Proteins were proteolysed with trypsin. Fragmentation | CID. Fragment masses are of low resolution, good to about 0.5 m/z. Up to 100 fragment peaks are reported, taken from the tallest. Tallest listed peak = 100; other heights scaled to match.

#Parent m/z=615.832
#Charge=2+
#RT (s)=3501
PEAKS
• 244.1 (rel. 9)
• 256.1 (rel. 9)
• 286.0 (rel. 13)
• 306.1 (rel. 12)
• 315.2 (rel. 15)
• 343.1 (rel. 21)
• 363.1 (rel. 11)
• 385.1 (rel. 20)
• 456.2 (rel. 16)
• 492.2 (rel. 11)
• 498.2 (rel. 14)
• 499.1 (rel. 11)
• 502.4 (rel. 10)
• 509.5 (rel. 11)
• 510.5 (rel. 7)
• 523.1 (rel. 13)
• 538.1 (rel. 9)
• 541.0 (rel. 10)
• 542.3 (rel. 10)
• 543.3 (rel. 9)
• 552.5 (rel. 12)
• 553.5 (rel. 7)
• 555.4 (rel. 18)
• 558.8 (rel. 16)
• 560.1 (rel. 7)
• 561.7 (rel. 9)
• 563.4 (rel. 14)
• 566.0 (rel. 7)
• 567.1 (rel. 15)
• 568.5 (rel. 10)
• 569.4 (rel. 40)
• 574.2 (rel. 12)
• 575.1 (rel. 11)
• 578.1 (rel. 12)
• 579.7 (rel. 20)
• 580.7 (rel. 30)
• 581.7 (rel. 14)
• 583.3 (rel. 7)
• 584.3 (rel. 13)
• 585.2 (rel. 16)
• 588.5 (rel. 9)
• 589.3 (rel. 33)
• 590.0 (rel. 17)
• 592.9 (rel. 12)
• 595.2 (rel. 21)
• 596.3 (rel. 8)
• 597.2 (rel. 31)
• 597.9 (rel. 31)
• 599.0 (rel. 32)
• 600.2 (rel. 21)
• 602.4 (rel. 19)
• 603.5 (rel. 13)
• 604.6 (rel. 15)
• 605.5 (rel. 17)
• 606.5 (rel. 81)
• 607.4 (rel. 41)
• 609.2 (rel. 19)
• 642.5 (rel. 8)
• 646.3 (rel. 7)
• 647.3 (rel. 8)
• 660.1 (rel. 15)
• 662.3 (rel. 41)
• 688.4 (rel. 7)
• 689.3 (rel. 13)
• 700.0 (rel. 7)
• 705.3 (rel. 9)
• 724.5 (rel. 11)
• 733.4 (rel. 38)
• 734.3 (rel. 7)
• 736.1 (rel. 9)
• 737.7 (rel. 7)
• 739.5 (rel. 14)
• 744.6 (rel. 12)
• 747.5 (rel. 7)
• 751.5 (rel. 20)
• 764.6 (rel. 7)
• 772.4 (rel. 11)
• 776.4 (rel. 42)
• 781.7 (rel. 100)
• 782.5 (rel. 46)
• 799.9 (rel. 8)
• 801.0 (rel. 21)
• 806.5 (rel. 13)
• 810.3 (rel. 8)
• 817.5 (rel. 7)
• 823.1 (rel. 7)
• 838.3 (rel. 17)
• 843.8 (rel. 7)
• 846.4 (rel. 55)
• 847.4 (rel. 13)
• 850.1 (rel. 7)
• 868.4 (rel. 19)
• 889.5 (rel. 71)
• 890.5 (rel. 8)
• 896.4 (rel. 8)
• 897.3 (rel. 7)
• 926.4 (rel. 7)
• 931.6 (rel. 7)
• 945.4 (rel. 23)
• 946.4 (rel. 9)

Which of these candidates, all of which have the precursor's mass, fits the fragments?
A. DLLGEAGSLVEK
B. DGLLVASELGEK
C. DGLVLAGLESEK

DGLVLAGLESEK, candidate C. How many b and y ions match? 4 for A, 8 for B and 14 for C.

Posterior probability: 99%
Peak identities:
* 286.0 = b3
* 363.1 = y3
* 385.1 = b4
* 492.2 = y4
* 498.2 = b5
* 569.4 = b6
* 606.5 = precursor-H2O(2+)
* 662.3 = y6
* 733.4 = y7
* 734.3 = y7 M+1
* 739.5 = b8
* 846.4 = y8
* 847.4 = y8 M+1
* 868.4 = b9
* 945.4 = y9
* 946.4 = y9 M+1